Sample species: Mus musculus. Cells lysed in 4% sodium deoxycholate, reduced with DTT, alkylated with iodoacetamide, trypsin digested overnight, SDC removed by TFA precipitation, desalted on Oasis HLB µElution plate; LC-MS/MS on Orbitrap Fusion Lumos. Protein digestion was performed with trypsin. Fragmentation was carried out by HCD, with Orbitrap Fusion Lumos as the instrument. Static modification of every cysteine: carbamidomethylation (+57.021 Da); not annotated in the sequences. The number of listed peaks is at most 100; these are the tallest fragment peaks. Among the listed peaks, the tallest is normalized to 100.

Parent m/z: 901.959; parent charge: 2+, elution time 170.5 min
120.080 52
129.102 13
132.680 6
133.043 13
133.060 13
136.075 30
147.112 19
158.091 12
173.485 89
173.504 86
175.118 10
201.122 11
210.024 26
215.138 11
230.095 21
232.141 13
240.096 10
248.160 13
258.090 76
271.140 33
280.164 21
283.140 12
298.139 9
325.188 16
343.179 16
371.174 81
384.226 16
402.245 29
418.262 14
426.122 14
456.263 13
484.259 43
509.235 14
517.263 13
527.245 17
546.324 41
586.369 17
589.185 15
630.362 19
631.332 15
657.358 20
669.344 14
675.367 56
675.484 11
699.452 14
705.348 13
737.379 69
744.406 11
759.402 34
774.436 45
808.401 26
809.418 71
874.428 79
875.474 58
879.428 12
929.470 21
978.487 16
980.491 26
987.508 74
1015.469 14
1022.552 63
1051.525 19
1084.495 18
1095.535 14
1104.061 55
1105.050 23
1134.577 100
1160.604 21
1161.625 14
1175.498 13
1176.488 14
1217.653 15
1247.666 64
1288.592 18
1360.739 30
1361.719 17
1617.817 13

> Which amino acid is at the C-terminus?
Arginine, written R.

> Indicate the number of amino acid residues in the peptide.
16 residues.

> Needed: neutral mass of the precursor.
Using (m/z − 1.00728) × 2, the mass is 1801.903 Da.

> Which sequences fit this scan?
- NAPCILFIDEIDAVGR (confidence 0.99)

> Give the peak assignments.
175.118 is y1; 232.141 is y2; 402.245 is y4; 517.263 is y5; 630.362 is y6; 759.402 is y7; 874.428 is y8; 987.508 is y9; 1134.577 is y10; 1247.666 is y11; 1360.739 is y12; 1617.817 is y14; 809.418 is y14^2; 283.140 is b3; 669.344 is b6; 158.091 is a2; 371.174 is PCI internal; 484.259 is PCIL internal; 744.406 is PCILFI internal; 120.080 is Imm-F; 133.043 is Imm-C(cam)

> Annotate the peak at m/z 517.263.
m/z 517.263 is y5: the last 5 residues (DAVGR), charge 1+.

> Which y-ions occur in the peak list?
y1, y2, y4, y5, y6, y7, y8, y9, y10, y11, y12 and y14.

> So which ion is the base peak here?
At m/z 1134.577: y10, corresponding to the last 10 residues (FIDEIDAVGR), charge 1+.